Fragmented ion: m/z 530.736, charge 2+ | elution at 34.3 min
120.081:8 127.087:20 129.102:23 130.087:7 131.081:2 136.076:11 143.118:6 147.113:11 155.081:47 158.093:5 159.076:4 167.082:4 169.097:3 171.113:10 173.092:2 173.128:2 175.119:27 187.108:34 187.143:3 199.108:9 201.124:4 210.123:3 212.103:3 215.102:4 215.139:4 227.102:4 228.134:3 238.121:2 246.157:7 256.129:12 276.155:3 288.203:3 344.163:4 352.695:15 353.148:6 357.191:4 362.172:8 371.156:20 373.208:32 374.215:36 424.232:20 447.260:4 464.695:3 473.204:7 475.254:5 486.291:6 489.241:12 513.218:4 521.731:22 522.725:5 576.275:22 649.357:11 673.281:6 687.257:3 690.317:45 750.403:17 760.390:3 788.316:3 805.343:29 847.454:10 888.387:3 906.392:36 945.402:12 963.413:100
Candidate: PGTDNSDQAR (confidence 99%)
Mods: none; Formula: C40H65N15O19; Monoisotopic mass: 1059.4581 Da; Intensity explained: 61%; Order not fixed by the main ion series: none
Explained peaks:
127.09	a(2)
131.08	internal-GT-CO
155.08	b(2)
158.09	y(1)-NH3
159.08	internal-GT
175.12	y(1)
228.13	a(3)
238.12	b(3)-H2O
246.16	y(2)
256.13	b(3)
353.15	b(4)-H2O
357.19	y(3)-NH3
371.16	b(4)
374.22	y(3)
473.20	y(9)-H2O²⁺
489.24	y(4)
521.73	precursor-H2O²⁺
576.28	y(5)
687.26	b(7)
690.32	y(6)
788.32	y(7)-NH3
805.34	y(7)
888.39	y(8)-H2O
906.39	y(8)
945.40	y(9)-H2O
963.41	y(9)

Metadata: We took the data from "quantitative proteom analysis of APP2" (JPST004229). Organism: Arabidopsis thaliana. The study examines how Rubisco large subunit (RbcL) in Arabidopsis is processed at its N-terminus by chloroplast aminopeptidases (MetAP1C, AMPP2) and the acetyltransferase GNAT7. It asks how disrupting this pathway affects Rubisco assembly, stimulation and stability. This dataset is a quantitative proteome analysis related to AMPP2. Digestion: trypsin. The peptide ions were fragmented by HCD; the mass spectrometer was Orbitrap Exploris 480.